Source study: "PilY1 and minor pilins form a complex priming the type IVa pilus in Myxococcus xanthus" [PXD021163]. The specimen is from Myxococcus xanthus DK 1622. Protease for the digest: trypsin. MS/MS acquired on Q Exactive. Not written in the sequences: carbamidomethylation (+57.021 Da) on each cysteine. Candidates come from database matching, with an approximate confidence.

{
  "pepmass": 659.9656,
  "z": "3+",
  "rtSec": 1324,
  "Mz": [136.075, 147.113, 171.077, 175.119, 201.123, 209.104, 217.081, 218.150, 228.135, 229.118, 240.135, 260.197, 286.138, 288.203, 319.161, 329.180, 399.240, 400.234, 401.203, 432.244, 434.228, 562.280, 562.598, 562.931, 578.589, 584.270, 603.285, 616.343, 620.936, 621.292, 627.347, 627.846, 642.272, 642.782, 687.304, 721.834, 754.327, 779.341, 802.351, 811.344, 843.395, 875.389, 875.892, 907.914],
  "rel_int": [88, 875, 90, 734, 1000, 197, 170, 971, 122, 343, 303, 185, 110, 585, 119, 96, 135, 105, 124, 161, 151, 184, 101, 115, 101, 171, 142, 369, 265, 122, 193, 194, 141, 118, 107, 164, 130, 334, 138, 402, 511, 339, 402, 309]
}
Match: VEKDTDRDYFM[Oxidation]GASEAK
Confidence: very likely, 90%
Modifications: oxidation on M11; Chemical formula: C83H128N22O32S; Precursor error: -1.8 ppm; Cleavages seen: 6 of 16; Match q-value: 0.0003; Protein: ATP-dependent Clp protease proteolytic subunit 1 (clpP1, Q1DAT0); Taxon: Myxococcus xanthus; Neutral mass: 1976.875 Da; Residues the ladder does not order: V1-E2, D4-M11, G12-A13, S14-E15
Peak identities: 136.075 is imm(Y) | 147.113 is y1 | 201.123 is a2 | 209.104 is y4-NH3++ | 217.081 is internal DT | 218.150 is y2 | 229.118 is b2 | 329.180 is y3-H2O | 434.228 is y4 | 562.280 is y6 | 779.341 is y14-CH4SO++ | 811.344 is y14++ | 843.395 is y15-CH4SO++ | 875.389 is y15++ | 875.892 is y15++ M+1